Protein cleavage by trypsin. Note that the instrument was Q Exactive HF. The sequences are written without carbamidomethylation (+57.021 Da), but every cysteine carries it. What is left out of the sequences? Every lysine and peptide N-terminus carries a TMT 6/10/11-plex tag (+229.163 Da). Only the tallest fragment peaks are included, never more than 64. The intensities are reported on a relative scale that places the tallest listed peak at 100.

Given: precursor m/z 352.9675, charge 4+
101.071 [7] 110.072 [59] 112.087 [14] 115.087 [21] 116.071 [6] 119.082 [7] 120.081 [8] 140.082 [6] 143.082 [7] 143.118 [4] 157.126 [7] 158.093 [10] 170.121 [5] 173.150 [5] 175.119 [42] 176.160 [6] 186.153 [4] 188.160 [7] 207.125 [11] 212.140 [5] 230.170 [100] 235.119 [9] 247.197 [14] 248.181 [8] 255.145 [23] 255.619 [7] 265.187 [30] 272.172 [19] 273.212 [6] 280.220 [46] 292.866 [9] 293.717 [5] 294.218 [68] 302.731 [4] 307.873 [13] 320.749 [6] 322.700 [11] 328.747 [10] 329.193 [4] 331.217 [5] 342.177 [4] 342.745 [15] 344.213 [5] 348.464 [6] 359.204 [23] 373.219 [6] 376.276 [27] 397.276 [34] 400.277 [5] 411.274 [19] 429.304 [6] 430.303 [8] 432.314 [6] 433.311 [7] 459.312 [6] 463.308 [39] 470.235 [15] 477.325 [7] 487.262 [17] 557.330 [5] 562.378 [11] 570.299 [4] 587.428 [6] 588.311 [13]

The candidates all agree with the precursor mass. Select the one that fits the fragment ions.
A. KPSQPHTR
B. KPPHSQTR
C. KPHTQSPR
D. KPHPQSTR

C. Matched ions (b and y): 4 for A, 4 for B, 9 for C and 6 for D.

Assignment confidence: 99%
Peaks accounted for: 175.119 = y1 +R, 272.172 = y2 +P, 359.204 = y3 +S, 487.262 = y4 +Q, 588.311 = y5 +T, 587.428 = b1 +K, 294.218 = b1 2+, 342.745 = b2 2+ +P, 411.274 = b3 2+ +H, 158.093 = y1-NH3, 255.145 = y2-NH3, 342.177 = y3-NH3, 470.235 = y4-NH3, 570.299 = y5-H2O, 348.464 = precursor-H2O 4+, 101.071 = immonium Q, 110.072 = immonium H, 112.087 = immonium R-NH3, 230.170 = intact tag